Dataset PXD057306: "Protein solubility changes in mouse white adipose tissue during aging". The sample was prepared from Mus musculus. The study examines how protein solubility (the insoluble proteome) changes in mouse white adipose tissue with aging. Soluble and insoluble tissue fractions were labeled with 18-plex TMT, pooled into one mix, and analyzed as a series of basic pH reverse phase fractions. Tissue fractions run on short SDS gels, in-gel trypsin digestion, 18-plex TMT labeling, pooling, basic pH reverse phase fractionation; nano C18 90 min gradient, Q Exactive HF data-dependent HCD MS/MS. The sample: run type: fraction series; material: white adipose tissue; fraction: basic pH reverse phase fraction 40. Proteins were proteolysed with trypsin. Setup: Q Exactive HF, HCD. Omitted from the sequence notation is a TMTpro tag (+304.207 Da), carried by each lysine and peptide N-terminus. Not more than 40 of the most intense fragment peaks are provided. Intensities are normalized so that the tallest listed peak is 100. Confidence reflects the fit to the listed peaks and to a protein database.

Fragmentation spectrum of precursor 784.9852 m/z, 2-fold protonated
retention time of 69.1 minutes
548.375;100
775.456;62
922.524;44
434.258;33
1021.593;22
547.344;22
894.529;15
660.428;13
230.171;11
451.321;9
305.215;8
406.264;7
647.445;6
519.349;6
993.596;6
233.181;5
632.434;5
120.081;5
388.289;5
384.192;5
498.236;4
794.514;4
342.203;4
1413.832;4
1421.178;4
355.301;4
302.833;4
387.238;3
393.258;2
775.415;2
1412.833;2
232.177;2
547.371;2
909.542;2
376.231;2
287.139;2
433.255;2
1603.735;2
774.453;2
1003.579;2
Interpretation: ELLDFVPK (prob. 99%)
Modified residues: only the fixed ones; Formula: C62[13C]14H123N11[15N]4O19; Theoretical neutral mass: 1567.9471 Da; Precursor mass error: +5.6 ppm; Explained intensity: 84%; Backbone bonds with an ion: 7 of 7; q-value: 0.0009; Protein: Ankyrin-1 (Ank1, Q02357); Location: 838-845; Taxon: Mus musculus
Matched peaks: [(451.32, "y1"), (548.38, "y2"), (647.45, "y3"), (794.51, "y4"), (909.54, "y5"), (434.26, "b1"), (547.34, "b2"), (660.43, "b3"), (775.46, "b4"), (922.52, "b5"), (1021.59, "b6"), (1003.58, "b6-H2O"), (406.26, "a1"), (519.35, "a2"), (632.43, "a3"), (894.53, "a5"), (993.60, "a6"), (342.20, "internal LLD"), (120.08, "imm. F"), (305.22, "intact tag")]